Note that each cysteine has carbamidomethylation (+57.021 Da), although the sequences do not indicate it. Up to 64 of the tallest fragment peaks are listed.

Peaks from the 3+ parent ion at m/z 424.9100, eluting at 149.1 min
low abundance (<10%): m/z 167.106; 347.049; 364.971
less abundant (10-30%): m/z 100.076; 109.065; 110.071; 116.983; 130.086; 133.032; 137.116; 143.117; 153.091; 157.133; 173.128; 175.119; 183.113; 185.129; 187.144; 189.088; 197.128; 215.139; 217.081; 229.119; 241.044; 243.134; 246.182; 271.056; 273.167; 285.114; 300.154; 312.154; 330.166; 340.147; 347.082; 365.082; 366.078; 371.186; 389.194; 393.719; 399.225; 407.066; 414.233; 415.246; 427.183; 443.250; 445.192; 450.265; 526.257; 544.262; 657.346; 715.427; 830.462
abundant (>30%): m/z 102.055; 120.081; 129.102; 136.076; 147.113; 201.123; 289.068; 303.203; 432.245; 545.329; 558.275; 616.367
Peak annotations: 102.055 (imm(E)) | 129.102 (y1-H2O) | 130.086 (y1-NH3) | 147.113 (y1) | 157.133 (internal AL-CO) | 173.128 (a2) | 183.113 (b2-H2O) | 185.129 (internal AL) | 189.088 (internal SE-CO) | 201.123 (b2) | 215.139 (internal EI-CO) | 217.081 (internal SE) | 229.119 (internal ID) | 243.134 (internal EI) | 246.182 (y2) | 273.167 (y5++) | 300.154 (internal LEG) | 303.203 (y3) | 312.154 (b3-H2O) | 330.166 (b3) | 399.225 (internal IDVA) | 414.233 (y4-H2O) | 432.245 (y4) | 443.250 (b4) | 445.192 (internal SEID) | 545.329 (y5) | 558.275 (b5) | 616.367 (y6) | 657.346 (b6) | 830.462 (y8)
Proposed peptide: LSEIDVALEGVK
Probability correct: 99%
Mods: none; Formula: C56H97N13O20; Error: +8.5 ppm; Matched intensity: 64%; Protein match: EF-hand domain-containing protein D1 (EFHD1, Q9BUP0); Protein's organism: Homo sapiens; Observed mass: 1271.708 Da; Residues whose order the peaks leave open: L1-S2

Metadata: Origin (species): Homo sapiens. Recorded for this sample: material: breast tumour tissue (FFPE) spiked with super-SILAC mix. Proteins were subjected to digestion with trypsin. Peptide fragmentation: HCD.